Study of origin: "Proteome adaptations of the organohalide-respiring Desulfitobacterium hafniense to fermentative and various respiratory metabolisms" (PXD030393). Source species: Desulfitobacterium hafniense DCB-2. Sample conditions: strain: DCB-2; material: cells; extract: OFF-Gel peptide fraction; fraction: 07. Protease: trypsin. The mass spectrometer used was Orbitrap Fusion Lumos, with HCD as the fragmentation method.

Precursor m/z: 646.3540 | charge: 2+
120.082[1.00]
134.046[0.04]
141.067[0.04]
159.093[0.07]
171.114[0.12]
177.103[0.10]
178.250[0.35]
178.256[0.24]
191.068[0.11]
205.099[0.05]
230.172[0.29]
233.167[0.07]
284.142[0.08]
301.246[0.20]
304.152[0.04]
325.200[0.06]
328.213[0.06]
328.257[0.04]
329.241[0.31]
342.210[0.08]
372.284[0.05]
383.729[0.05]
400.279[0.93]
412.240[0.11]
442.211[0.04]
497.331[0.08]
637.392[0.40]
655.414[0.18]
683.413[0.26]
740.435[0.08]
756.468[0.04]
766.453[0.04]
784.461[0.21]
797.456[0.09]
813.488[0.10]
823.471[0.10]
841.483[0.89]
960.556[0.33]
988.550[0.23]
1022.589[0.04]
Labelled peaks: 134.046 (y1) | 191.068 (y2) | 304.152 (y3) | 329.241 (b1) | 400.279 (b2) | 497.331 (b3) | 683.413 (b4) | 784.461 (b5) | 841.483 (b6) | 988.550 (b7) | 766.453 (b5-H2O) | 823.471 (b6-H2O) | 301.246 (a1) | 372.284 (a2) | 655.414 (a4) | 756.468 (a5) | 813.488 (a6) | 960.556 (a7) | 171.114 (internal-LG) | 177.103 (internal-GF-CO) | 205.099 (internal-GF) | 284.142 (internal-PW) | 442.211 (internal-PWTG) | 120.082 (Imm-F) | 159.093 (Imm-W) | 230.172 (intact tag)
First choice: (tmt)-VAPWTGFLGD (confidence 0.99)
Molecular formula: C59[13C]4H91N12[15N]O16
Calculated monoisotopic mass: 1290.6811 Da
Precursor mass error: +9.5 ppm
Residues the ladder does not order: none